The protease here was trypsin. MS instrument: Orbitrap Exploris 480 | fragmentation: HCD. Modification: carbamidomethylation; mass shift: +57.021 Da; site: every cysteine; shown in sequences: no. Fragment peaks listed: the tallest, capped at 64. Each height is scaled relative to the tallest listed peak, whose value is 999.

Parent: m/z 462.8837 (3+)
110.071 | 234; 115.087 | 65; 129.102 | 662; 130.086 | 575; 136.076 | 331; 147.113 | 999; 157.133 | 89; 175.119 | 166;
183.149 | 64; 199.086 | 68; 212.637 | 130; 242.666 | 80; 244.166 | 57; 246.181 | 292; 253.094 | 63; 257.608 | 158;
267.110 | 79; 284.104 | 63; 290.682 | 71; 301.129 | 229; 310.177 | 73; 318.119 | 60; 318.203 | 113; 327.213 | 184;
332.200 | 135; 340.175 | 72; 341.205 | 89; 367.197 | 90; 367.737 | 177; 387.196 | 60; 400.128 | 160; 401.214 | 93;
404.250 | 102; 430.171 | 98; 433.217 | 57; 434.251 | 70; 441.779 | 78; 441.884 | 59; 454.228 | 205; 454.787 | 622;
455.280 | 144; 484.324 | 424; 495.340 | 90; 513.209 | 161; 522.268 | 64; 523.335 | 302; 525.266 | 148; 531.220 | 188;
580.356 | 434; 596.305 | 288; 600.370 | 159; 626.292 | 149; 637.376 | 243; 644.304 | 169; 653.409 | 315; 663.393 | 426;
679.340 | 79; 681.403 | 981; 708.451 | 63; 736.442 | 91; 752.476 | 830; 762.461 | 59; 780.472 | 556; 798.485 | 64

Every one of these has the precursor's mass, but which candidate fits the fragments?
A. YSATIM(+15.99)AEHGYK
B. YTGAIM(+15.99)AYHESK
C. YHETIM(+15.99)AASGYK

(C)
Match counts for b and y ions: 3 for A, 1 for B and 10 for C.

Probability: 0.99
Peak assignments: 147.11 = y1 | 310.18 = y2 | 367.20 = y3 | 454.23 = y4 | 525.27 = y5 | 596.31 = y6 | 301.13 = b2 | 430.17 = b3 | 531.22 = b4 | 644.30 = b5 | 129.10 = y1-H2O | 130.09 = y1-NH3 | 679.34 = y7-CH4SO | 513.21 = b4-H2O | 626.29 = b5-H2O | 110.07 = Imm-H | 136.08 = Imm-Y
Another precursor seems to contribute: RGIPVGTVK [z=2] - 246.18 = y2 | 327.21 = b3 | 404.25 = y4 | 523.34 = b5 | 580.36 = b6 | 600.37 = y6 | 681.40 = b7 | 780.47 = b8